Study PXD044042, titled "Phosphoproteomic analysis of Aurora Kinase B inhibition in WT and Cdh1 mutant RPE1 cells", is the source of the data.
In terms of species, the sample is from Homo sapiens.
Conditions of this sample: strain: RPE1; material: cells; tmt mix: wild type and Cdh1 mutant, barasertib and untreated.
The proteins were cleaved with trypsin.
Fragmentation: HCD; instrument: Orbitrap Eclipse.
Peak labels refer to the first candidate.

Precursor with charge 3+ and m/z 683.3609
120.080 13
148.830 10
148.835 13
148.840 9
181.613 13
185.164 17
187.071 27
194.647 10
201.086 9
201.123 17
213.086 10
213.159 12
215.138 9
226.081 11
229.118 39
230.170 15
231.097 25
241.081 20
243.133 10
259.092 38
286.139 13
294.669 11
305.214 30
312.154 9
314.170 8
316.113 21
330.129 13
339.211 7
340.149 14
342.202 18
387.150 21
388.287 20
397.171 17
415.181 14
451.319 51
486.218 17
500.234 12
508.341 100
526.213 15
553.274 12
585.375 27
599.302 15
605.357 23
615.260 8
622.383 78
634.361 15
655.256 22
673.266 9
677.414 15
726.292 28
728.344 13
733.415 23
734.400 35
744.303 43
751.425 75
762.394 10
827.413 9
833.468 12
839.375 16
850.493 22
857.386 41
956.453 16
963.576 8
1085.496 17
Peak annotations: int. IV-28 (185.164); int. GE (187.071); int. EA (201.086); int. EV-28 (201.123); int. IV (213.159); int. EL-28 (215.138); int. EV (229.118); a2 (231.097); b2-18 (241.081); int. EL (243.133); b2 (259.092); int. EVG (286.139); intact tag (305.214); int. EAI (314.170); int. GEE (316.113); int. EEA (330.129); b3-18 (340.149); int. IVE (342.202); int. GEEA (387.150); b4-18 (397.171); b4 (415.181); y1 (451.319); y2 (508.341); b5-18 (526.213); y3-17 (605.357); y3 (622.383); b6-18 (655.256); b6 (673.266); b7-18 (726.292); y4-18 (733.415); y4-17 (734.400); b7 (744.303); y4 (751.425); y5-17 (833.468); b8-18 (839.375); y5 (850.493); b8 (857.386); b9 (956.453); y6 (963.576); b10 (1085.496)
Rank 1: EEVGEEAIVELVENGK(tmtpro)
Match probability: 99%
Next best: none found
PTMs: a TMTpro tag on K16 | Calculated monoisotopic mass: 2047.0646 Da | Explained intensity: 77% | Protein: Myosin-9 (MYH9, P35579) | Residues: 48-63 | Taxon: Homo sapiens | Order not fixed by the main ion series: V3-G4